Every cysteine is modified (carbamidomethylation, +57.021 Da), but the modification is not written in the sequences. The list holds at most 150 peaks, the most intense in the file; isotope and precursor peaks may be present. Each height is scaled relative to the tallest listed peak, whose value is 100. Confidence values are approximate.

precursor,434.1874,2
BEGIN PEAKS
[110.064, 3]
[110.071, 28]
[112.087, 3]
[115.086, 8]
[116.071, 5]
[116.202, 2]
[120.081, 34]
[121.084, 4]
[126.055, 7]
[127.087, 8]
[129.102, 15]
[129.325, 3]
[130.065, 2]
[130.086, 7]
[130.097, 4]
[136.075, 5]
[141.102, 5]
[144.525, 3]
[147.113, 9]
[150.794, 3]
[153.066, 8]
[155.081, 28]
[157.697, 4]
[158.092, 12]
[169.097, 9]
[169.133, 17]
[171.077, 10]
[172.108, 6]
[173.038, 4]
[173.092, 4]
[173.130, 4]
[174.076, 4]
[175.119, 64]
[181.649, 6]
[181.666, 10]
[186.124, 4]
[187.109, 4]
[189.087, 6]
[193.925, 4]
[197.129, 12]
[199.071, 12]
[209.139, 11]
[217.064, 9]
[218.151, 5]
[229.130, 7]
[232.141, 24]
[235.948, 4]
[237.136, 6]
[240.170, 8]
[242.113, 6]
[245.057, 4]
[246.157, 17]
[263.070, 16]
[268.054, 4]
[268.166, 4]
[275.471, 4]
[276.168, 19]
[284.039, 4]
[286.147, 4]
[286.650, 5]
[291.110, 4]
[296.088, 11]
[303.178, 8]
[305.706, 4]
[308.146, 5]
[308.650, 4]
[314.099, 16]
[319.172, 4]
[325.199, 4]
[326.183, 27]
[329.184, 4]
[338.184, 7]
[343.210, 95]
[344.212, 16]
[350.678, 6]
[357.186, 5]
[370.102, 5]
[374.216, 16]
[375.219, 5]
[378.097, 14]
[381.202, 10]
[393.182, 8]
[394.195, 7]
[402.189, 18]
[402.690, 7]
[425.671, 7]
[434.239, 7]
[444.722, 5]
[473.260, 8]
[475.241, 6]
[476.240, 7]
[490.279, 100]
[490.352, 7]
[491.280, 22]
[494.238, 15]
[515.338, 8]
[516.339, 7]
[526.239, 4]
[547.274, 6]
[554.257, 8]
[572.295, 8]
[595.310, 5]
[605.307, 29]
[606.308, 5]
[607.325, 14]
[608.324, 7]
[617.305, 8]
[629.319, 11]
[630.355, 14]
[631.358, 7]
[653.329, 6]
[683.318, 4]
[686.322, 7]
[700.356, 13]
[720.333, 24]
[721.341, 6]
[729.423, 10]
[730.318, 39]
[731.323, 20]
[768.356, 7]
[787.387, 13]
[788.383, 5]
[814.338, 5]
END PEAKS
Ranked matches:
1) M(ox)DDFPAR - firm, 99%
Molecular formula: C36H54N10O13S | Calculated mass: 866.3593 Da | Intensity explained: 42% | Bond coverage: 6 of 6 | Species: Mycobacterium tuberculosis | Precursor neutral mass: 866.360 Da
Assignments:
imm. R-NH3	112.087
imm. F	120.081
imm. F M+1	121.084
y1-NH3	158.092
y1	175.119
b2-CH4SO	199.071
y2-NH3	229.130
b2-H2O	245.057
y2	246.157
b2	263.070
b3-CH4SO	314.099
y3-H2O	325.199
y3-NH3	326.183
y3	343.210
y3 M+1	344.212
b3	378.097
p-CH4SO++	402.189
p-CH4SO++ M+1	402.690
p-NH3++	425.671
y4	490.279
y4 M+1	491.280
y5	605.307
y5 M+1	606.308
y6	720.333
y6 M+1	721.341
Probably mixed in: ESPVTSAGPHYR [z=3] - y2 338.184, y3 475.241, y4 572.295, y5 629.319, y6 700.356, y7 787.387

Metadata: The sample comes from Mycobacterium tuberculosis H37Rv. Digestion: trypsin. Recorded on Orbitrap Eclipse.